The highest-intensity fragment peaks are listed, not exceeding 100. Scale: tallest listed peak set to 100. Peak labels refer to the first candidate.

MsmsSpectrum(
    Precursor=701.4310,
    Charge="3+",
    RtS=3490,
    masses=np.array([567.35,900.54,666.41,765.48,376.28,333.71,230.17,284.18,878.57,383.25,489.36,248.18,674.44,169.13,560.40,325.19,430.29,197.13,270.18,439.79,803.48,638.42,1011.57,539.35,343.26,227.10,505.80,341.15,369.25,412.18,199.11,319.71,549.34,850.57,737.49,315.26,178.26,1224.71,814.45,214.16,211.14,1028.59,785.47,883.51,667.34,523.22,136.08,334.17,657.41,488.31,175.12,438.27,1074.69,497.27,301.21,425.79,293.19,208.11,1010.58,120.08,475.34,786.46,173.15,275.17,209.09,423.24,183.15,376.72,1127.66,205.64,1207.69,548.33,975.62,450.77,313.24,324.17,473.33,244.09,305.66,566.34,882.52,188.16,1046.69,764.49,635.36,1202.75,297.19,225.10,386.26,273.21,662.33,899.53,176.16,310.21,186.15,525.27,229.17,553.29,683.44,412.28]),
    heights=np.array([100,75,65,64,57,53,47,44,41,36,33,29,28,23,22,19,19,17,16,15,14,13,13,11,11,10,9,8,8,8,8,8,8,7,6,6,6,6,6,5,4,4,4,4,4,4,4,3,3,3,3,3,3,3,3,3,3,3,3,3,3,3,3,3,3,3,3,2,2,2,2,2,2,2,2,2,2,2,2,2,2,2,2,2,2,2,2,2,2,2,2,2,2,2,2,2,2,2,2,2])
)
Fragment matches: 169.13 (internal PV-CO), 183.15 (internal LP-CO), 197.13 (internal PV), 199.11 (internal PE-CO), 209.09 (internal PE-H2O), 211.14 (internal LP), 225.10 (internal SH), 227.10 (internal PE), 230.17 (whole tag), 244.09 (internal EN), 275.17 (b(3)-H2O++), 284.18 (b(3)++), 310.21 (internal VLP), 315.26 (a(1)), 324.17 (internal SHV), 325.19 (internal PVQ), 333.71 (b(4)++), 341.15 (internal PEN), 343.26 (b(1)), 376.28 (y(1)), 383.25 (b(5)++), 412.18 (internal PENA), 412.28 (b(2)-H2O), 423.24 (internal SHVV), 430.29 (b(2)), 438.27 (internal LPVQ), 439.79 (b(6)++), 450.77 (y(6)++), 488.31 (b(7)++), 489.36 (y(2)), 505.80 (y(7)-H2O++), 525.27 (internal PENAL), 539.35 (a(3)), 549.34 (b(3)-H2O), 560.40 (y(3)), 567.35 (b(3)), 638.42 (a(4)), 657.41 (y(4)-NH3), 666.41 (b(4)), 674.44 (y(4)), 737.49 (a(5)), 765.48 (b(5)), 785.47 (y(5)-H2O), 786.46 (y(5)-NH3), 803.48 (y(5)), 850.57 (a(6)), 878.57 (b(6)), 882.52 (y(6)-H2O), 883.51 (y(6)-NH3), 900.54 (y(6)), 975.62 (b(7)), 1010.58 (y(7)-H2O), 1011.57 (y(7)-NH3), 1028.59 (y(7)), 1046.69 (a(8)), 1074.69 (b(8)), 1127.66 (y(8)), 1202.75 (b(9)), 1207.69 (y(9)-NH3), 1224.71 (y(9))
Top candidate: [TMT6plex]-ISHVVLPVQPENALK[TMT6plex]
How sure: very strong
Elemental formula: C91[13C]8H166N22[15N]2O25; Observed mass: 2101.271 Da; Order not shown by the fragments: none

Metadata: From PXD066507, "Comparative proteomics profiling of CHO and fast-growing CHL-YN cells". The sample was sourced from Cricetulus griseus. Sample conditions: tmt channels: CHO-K1-IgG cells, CHL-YN-IgG cells, lung tissue (triplicates); fraction: 24. Protein digestion was performed with trypsin. Instrument and fragmentation method: Orbitrap Fusion Lumos, HCD.